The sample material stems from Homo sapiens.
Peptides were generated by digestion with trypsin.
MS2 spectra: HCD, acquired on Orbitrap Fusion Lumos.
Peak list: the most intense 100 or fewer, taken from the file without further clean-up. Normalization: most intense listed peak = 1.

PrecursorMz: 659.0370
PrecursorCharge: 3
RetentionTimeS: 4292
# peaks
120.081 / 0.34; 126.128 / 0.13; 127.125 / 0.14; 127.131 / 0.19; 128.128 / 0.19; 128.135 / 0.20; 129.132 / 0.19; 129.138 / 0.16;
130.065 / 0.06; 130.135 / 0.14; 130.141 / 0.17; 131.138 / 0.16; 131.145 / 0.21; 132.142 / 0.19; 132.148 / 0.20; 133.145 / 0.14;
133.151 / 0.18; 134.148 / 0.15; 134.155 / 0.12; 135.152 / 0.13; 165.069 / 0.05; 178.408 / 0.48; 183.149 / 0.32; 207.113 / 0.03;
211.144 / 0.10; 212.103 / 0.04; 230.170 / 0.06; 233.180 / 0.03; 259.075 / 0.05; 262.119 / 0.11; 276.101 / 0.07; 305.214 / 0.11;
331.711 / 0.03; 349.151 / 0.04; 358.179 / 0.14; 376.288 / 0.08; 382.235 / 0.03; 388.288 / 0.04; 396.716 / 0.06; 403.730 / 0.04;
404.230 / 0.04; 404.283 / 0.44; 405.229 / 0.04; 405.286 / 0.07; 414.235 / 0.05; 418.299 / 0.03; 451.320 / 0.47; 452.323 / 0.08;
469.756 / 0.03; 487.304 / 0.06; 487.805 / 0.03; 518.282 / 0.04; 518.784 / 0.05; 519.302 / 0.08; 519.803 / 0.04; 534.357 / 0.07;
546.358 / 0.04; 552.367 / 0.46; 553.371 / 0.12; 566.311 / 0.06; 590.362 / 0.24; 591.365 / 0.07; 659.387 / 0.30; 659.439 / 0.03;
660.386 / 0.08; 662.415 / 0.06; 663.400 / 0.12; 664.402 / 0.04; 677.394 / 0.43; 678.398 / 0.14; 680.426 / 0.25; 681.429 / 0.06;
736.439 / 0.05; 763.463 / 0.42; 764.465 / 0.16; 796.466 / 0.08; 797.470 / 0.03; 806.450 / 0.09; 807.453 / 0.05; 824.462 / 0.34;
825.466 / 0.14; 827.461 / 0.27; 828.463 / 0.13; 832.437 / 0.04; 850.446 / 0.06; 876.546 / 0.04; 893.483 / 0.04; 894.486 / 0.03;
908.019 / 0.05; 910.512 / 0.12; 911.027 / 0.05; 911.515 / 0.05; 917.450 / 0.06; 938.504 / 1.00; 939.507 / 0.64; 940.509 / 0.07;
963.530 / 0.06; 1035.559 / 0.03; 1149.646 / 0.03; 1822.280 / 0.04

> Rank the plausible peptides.
(+304.21)-VWSFNPIM(+15.99)QTK(+304.21), very strong, 99%

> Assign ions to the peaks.
y1 451.320, y2 552.367, y3 680.426, y4 827.461, y4^2+ 414.235, y6^2+ 519.302, b1 404.283, b2 590.362, b3 677.394, b4 824.462, b5 938.504, b6 1035.559, y2-18 534.357, y3-18 662.415, y3-17 663.400, y3-18^2+ 331.711, y4-64 763.463, y4-64^2+ 382.235, y4-18^2+ 405.229, y5-64 876.546, y6-64^2+ 487.304, b4-18 806.450, a1 376.288, a4 796.466, a5 910.512, int(PI-28) 183.149, int(PI) 211.144, int(NP) 212.103, int(FN) 262.119, int(M(+15.99)Q) 276.101, int(SFN) 349.151, int(PIM(+15.99)) 358.179, immonium F 120.081, tag ion 305.214, reporter ion 126.128, reporter ion 127.125, reporter ion 127.131, reporter ion 128.128, reporter ion 128.135, reporter ion 129.132, reporter ion 129.138, reporter ion 130.135, reporter ion 130.141, reporter ion 131.138, reporter ion 131.145, reporter ion 132.142, reporter ion 132.148, reporter ion 133.145, reporter ion 133.151, reporter ion 134.148, reporter ion 134.155, reporter ion 135.152, b1 M+1 405.286, y1 M+1 452.323, y6-64^2+ M+1 487.805, y6^2+ M+1 519.803, y2 M+1 553.371, b2 M+1 591.365, y3-17 M+1 664.402, b3 M+1 678.398, y3 M+1 681.429, y4-64 M+1 764.465, a4 M+1 797.470, b4-18 M+1 807.453, b4 M+1 825.466, y4 M+1 828.463, a5 M+1 911.515, b5 M+1 939.507, b5 M+2 940.509

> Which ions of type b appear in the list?
b1, b2, b3, b4, b5 and b6.

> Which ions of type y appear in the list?
y1, y2, y3, y4 and y6.

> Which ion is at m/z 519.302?
m/z 519.302 corresponds to y6^2+, i.e. the last 6 residues (PIMQTK), charge 2+.

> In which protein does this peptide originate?
WD repeat-containing protein 91 (WDR91, A4D1P6), residues 434 to 444.